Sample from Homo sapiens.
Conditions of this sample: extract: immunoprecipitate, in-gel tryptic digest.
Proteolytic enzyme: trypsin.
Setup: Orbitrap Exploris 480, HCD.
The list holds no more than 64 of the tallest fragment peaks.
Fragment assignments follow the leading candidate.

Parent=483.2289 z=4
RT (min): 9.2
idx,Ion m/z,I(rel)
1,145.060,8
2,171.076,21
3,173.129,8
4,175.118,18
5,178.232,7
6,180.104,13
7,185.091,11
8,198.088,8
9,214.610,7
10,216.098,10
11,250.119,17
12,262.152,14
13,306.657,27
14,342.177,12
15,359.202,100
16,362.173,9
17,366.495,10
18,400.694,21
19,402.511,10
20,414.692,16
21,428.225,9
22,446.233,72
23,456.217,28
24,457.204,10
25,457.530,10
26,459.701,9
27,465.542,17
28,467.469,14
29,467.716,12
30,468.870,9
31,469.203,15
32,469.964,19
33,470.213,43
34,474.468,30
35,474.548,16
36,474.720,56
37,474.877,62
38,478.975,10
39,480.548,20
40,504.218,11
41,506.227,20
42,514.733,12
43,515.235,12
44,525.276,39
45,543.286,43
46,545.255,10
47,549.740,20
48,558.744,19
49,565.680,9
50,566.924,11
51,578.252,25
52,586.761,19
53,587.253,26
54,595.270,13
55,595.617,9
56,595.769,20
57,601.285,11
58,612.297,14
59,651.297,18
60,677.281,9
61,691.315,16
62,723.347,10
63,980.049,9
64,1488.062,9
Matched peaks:
y1 +R 175.12
y2 +S 262.15
y3 +P 359.20
y3 2+ 180.10
y4 +S 446.23
y5 +P 543.29
y6 2+ +S[-18.0106] 306.66
y11 2+ 514.73
y19 3+ 601.29
b2 +QS 216.10
b13 2+ 595.77
y3-NH3 342.18
y4-H2O 428.23
y5-H2O 525.28
y7-NH3 723.35
y7-NH3 2+ 362.17
b2-H2O 198.09
b5-NH3 506.23
b7-NH3 691.32
b8-NH3 2+ 414.69
b11-NH3 2+ 515.24
b12-NH3 2+ 558.74
b13-H2O 2+ 586.76
b13-NH3 2+ 587.25
b14-NH3 2+ 651.30
precursor-NH3 4+ 478.98
int(GS) 145.06
int(PS) 185.09
Proposed sequence: QSLGHGQHGSGSGQS[-18.0106]PSPSR
Confidence: leaning, 80%
Precursor neutral mass: 1928.886 Da